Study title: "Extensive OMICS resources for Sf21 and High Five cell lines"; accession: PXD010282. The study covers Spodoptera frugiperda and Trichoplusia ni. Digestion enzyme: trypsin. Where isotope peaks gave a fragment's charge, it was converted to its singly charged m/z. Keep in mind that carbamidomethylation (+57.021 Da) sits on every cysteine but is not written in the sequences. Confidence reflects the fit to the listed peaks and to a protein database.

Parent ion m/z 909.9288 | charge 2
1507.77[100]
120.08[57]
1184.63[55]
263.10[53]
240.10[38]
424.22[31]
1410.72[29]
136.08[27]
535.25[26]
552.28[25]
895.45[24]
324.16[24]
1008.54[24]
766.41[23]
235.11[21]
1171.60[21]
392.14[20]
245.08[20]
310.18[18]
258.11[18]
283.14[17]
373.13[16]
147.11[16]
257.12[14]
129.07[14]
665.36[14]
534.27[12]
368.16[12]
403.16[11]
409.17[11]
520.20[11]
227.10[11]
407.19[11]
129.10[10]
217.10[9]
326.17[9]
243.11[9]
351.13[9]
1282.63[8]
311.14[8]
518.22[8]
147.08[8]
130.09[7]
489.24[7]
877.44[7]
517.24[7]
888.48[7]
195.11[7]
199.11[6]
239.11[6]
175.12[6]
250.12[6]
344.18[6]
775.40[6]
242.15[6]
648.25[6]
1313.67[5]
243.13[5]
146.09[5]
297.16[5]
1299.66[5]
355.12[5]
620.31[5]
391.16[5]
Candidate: FDEQQYLETIQNYK
Assignment confidence: 99%
Competing matches: none in contention
Monoisotopic mass: 1817.8472 Da; Intensity explained: 60%; Cleavages seen: 12 of 13; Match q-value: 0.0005; Precursor neutral mass: 1817.843 Da; Order not shown by the fragments: F1-D2
Annotation:
120.08  Imm-F
129.10  y1-18
130.09  y1-17
136.08  Imm-Y
147.11  y1
235.11  a2
240.10  internal-EQ-18
242.15  internal-IQ
243.11  internal-QN
243.13  internal-LE
245.08  internal-DE
257.12  internal-QQ
258.11  internal-EQ
263.10  b2
310.18  y2
326.17  internal-LET-18
344.18  internal-LET
355.12  internal-DEQ-18
373.13  internal-DEQ
392.14  b3
407.19  y3-17
424.22  y3
520.20  b4
534.27  y4-18
535.25  y4-17
552.28  y4
665.36  y5
766.41  y6
877.44  y7-18
895.45  y7
1008.54  y8
1171.60  y9
1282.63  y10-17
1299.66  y10